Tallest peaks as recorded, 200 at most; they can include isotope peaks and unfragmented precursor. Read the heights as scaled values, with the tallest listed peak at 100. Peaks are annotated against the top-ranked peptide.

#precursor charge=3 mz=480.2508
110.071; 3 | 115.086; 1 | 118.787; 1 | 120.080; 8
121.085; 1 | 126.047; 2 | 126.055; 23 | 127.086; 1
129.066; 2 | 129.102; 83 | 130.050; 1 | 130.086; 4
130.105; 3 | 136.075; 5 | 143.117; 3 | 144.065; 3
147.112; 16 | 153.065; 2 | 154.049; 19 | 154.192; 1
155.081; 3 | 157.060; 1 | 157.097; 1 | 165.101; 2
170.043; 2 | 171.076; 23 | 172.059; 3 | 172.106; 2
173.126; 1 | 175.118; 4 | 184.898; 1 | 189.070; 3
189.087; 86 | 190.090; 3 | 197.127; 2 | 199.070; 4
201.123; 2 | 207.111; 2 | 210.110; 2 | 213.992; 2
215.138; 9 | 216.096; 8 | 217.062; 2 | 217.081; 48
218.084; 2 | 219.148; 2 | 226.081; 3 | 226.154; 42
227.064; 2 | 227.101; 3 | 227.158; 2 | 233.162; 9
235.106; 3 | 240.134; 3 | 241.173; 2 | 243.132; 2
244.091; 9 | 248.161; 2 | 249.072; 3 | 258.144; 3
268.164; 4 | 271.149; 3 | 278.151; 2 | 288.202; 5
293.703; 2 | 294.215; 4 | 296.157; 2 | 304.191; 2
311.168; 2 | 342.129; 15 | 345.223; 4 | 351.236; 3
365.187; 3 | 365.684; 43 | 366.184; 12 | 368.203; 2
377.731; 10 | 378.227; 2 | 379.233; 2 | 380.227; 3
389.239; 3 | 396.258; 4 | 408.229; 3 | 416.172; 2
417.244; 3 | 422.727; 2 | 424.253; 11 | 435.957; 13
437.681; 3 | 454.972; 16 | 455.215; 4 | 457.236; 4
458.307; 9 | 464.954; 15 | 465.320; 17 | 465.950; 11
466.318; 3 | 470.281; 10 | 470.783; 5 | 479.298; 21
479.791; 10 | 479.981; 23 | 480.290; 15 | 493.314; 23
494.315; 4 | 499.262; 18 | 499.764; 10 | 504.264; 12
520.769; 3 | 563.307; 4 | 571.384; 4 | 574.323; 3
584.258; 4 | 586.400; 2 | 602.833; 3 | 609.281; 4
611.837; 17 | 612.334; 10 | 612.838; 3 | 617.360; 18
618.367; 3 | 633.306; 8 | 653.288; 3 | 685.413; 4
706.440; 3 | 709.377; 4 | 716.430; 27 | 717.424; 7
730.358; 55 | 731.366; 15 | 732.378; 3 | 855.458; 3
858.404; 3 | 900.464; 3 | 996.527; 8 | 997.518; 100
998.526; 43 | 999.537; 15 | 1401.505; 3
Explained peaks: 147.11: y_1, 389.24: y_3, 504.26: y_4, 633.31: y_5, 730.36: y_6, 365.68: y_6^2, 900.46: y_8, 997.52: y_9, 499.26: y_9^2, 563.31: y_10^2, 611.84: y_11^2, 408.23: y_11^3, 217.08: b_2, 129.10: y_1-H2O, 130.09: y_1-NH3, 258.14: y_2-H2O, 602.83: y_11-H2O^2, 199.07: b_2-H2O, 189.09: a_2, 127.09: internal-PG-CO, 155.08: internal-PG, 215.14: internal-LQ(deam)-CO, 226.15: internal-PK, 227.10: internal-EP, 243.13: internal-LQ(deam), 268.16: internal-PGL, 342.13: internal-PED, 380.23: internal-PKPG, 396.26: internal-KPGL, 455.22: internal-LPED, 493.31: internal-PKPGL, 584.26: internal-PEDLQ(deam), 609.28: internal-PGLPED, 130.11: y_1-H2O isotope, 190.09: a_2 isotope, 218.08: b_2 isotope, 227.16: internal-PK isotope, 366.18: y_6^2 isotope, 494.32: internal-PKPGL isotope, 499.76: y_9^2 isotope, 612.33: y_11^2 isotope, 612.84: y_11^2 2nd isotope, 731.37: y_6 isotope, 998.53: y_9 isotope, 999.54: y_9 2nd isotope
Candidate sequences:
#1 SEPKPGLPEDLQ(deam)K	firm, 99%
Mods: deamidation on Q12 | Elemental formula: C63H103N15O23 | Mass error: -3.2 ppm | From protein: Protein CMSS1 (CMSS1, Q9BQ75) | Order taken from the database: S1-E2, G6-L7, L11-Q12

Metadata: The biological source of the sample is Homo sapiens. The proteins had been digested by trypsin. The experiment used HCD for fragmentation.